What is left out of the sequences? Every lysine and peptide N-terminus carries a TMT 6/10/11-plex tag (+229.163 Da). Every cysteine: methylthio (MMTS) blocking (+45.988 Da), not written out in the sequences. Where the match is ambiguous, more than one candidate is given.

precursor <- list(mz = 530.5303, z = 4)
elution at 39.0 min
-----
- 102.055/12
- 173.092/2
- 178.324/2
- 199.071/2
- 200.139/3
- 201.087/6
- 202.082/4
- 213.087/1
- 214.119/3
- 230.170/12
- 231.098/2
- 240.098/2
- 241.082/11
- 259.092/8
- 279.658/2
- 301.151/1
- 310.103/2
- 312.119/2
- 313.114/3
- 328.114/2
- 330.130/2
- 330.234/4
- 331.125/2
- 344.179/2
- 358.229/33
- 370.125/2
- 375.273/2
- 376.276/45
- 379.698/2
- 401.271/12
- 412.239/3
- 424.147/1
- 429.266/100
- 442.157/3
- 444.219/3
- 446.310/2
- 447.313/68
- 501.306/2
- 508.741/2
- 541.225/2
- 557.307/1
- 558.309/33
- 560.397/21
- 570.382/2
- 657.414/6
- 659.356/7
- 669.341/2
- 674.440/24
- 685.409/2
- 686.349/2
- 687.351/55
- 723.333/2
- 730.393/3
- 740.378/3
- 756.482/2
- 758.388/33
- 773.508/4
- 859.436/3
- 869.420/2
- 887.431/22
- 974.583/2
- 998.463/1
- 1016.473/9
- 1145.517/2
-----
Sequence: QAEEAEEQ[+0.9840]SNVNLAK - 75%; QAEEAEEQSNVNLAK via the M+1 peak - 25%
Neutral mass: 2118.092 Da
Matched peaks, assuming the first: immonium E (102.055); AE-CO internal (173.092); AE internal (201.087); SN internal (202.082); NV internal (214.119); tag ion (230.170); EE-CO internal (231.098); EE-H2O internal (241.082); EE internal (259.092); SNV internal (301.151); AEE-H2O internal (312.119); Q[+0.9840]SN-H2O internal (313.114); AEE internal (330.130); a(1) (330.234); Q[+0.9840]SN internal (331.125); b(1) (358.229); y(1) (376.276); a(2) (401.271); b(2)-NH3 (412.239); b(2) (429.266); y(2) (447.313); b(3) (558.309); y(3) (560.397); y(4)-NH3 (657.414); a(4) (659.356); b(4)-H2O (669.341); y(4) (674.440); b(4) (687.351); a(5) (730.393); b(5)-H2O (740.378); y(5)-NH3 (756.482); b(5) (758.388); y(5) (773.508); a(6) (859.436); b(6)-H2O (869.420); b(6) (887.431); y(7) (974.583); b(7)-H2O (998.463); b(7) (1016.473); b(8) (1145.517)

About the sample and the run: The sample was taken from Mus musculus. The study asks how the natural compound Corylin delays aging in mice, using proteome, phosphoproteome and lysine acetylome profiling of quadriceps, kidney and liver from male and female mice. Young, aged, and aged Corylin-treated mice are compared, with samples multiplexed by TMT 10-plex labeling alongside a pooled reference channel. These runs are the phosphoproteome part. Sample details: strain: C57BL/6J; material: quadriceps muscle; extract: TiO2 phosphopeptide enrichment (acetyl-lysine flow-through); sex: male; mixed groups: young, aged, aged + Corylin, pooled reference. Proteolytic enzyme: trypsin. Data were collected on Orbitrap Fusion Lumos.